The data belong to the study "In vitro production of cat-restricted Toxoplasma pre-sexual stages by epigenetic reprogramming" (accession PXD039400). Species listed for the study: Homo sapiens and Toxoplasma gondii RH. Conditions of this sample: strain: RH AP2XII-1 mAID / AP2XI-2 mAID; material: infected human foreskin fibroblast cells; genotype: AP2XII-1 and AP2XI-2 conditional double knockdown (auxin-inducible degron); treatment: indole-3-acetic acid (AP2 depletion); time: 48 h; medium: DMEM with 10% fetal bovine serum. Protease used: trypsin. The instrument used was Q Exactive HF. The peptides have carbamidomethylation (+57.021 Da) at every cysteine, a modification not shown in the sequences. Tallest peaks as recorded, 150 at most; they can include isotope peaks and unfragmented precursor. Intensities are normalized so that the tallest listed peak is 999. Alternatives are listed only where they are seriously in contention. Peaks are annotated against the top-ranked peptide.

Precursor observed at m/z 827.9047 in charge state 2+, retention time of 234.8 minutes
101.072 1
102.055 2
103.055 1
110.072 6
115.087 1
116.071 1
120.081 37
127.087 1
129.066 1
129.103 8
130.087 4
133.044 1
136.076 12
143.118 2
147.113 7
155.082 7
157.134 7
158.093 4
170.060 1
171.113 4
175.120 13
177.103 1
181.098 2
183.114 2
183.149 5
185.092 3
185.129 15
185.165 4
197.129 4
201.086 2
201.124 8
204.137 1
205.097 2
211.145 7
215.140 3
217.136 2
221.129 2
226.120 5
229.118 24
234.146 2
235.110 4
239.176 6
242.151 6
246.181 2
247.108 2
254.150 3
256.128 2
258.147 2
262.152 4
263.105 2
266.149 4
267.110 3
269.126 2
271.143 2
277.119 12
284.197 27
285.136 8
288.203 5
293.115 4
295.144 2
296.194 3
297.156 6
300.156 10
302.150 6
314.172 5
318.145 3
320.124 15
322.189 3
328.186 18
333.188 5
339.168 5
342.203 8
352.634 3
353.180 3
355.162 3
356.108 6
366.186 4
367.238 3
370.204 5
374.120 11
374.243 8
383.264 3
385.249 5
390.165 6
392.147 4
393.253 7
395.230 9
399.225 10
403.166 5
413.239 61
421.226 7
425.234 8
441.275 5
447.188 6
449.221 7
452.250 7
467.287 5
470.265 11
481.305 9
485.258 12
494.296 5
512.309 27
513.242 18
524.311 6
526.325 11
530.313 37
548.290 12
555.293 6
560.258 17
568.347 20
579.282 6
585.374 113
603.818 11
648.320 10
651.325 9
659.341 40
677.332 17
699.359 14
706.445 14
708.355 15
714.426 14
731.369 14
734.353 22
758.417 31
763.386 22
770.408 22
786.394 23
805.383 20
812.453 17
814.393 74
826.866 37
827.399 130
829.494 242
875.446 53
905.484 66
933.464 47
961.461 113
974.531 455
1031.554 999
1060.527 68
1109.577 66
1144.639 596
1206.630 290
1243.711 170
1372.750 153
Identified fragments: immonium E (102.055) | immonium H (110.072) | immonium F (120.081) | y1-H2O (129.103) | y1-NH3 (130.087) | y1 (147.113) | y2 (246.181) | b3 (320.124) | y3 (393.253) | y4 (530.313) | y9^2 (555.293) | y10^2 (603.818) | y6 (758.417) | y7 (905.484) | y9 (1109.577) | y10 (1206.630)
Suggested sequence: GDFEPGFFVEHFVK (prob. 0.90)
Molecular formula: C81H107N17O21 | Monoisotopic mass: 1653.7827 Da | Mass error: +7.3 ppm | Share of listed intensity explained: 12% | Backbone bonds with an ion: 9 of 13 | Protein match: 3-hydroxyisobutyrate dehydrogenase (BN1205_049470, B6KCA9) | Protein positions: 251-264 | Organism: Toxoplasma gondii
Probable second peptide in the scan: ALVEVLGPYEPLLSR/2 at m/z 828.48, with y1 (175.120) | b2 (185.129) | y2 (262.152) | b3 (284.197) | b4 (413.239) | b5 (512.309) | y5 (585.374) | y8 (974.531) | y9 (1031.554) | y10 (1144.639) | y11 (1243.711) | y12 (1372.750)